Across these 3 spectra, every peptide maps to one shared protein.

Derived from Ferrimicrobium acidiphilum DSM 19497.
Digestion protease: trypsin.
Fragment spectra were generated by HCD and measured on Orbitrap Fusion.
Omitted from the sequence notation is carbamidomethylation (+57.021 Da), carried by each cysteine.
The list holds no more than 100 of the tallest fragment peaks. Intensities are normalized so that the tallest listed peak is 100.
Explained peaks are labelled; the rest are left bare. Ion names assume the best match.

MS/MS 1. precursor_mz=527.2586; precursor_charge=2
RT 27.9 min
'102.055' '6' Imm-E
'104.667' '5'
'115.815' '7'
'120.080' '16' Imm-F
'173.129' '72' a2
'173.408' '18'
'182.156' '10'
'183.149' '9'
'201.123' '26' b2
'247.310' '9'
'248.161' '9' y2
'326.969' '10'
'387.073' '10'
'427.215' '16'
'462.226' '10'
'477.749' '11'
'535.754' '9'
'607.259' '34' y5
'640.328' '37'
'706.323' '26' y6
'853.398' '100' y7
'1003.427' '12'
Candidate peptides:
- SIFVDEN(deam)TK [fairly confident]

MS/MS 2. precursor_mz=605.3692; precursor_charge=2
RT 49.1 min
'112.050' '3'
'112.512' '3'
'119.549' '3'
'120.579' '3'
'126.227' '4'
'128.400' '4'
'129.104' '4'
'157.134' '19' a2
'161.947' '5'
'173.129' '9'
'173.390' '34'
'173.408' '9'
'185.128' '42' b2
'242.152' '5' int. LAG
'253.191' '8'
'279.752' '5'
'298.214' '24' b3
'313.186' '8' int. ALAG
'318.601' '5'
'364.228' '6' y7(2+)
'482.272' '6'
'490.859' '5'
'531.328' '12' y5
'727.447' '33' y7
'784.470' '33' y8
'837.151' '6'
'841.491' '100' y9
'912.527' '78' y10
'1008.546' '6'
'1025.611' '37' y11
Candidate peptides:
- IALAGGPVGIVSR [confident]

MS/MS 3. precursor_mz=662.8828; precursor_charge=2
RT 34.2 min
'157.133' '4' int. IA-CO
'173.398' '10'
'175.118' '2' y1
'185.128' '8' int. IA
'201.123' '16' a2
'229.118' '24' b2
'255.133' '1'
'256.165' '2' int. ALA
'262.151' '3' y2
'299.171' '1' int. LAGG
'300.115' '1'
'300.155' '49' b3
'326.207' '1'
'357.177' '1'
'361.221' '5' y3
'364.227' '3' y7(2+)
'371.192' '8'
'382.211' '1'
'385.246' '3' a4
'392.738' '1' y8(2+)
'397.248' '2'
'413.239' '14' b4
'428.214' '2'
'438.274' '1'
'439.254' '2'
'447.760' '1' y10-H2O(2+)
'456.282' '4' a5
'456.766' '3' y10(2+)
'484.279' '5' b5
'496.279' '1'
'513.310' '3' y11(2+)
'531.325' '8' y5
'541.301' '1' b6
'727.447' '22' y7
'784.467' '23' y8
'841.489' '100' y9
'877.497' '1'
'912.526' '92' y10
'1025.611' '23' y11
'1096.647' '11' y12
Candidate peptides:
- DIALAGGPVGIVSR [confident]

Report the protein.
Succinate--CoA ligase [ADP-forming] subunit alpha (sucD, A0A0D8FSZ0).

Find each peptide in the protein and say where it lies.
SIFVDENTK (2-10), DIALAGGPVGIVSR (143-156), IALAGGPVGIVSR (144-156).

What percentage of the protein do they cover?
Of the 294 residues in the protein, the peptides cover 23, or 8%.